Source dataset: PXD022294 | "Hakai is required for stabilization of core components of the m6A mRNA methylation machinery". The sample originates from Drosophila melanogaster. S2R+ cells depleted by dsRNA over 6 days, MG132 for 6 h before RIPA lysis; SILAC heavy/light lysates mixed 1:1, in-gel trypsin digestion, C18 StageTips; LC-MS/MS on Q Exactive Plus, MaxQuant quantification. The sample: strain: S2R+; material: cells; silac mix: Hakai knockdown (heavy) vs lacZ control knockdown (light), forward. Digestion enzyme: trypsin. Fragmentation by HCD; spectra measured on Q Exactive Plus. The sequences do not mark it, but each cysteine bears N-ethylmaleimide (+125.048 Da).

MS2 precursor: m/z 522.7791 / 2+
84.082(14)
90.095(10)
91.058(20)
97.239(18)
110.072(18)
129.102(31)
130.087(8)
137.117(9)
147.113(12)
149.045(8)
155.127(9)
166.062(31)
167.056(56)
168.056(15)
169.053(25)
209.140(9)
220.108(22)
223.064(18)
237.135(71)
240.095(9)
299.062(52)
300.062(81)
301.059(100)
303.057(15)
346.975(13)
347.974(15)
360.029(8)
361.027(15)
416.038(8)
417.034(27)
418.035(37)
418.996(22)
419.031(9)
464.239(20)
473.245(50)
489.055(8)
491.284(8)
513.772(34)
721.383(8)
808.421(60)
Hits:
#1 VHSGEKPYK (98%)
Formula: C47H73N13O14
Theoretical neutral mass: 1043.5400 Da
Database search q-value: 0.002
Species: Drosophila melanogaster
Precursor neutral mass: 1043.544 Da
Residues the ladder does not order: G4-Y8
Fragment ions: immonium K-NH3 (84.08), immonium H (110.07), y1-H2O (129.10), y1-NH3 (130.09), y1 (147.11), a2 (209.14), b2 (237.14), y8-H2O++ (464.24), y8++ (473.25), p-H2O++ (513.77), y6 (721.38), y7 (808.42)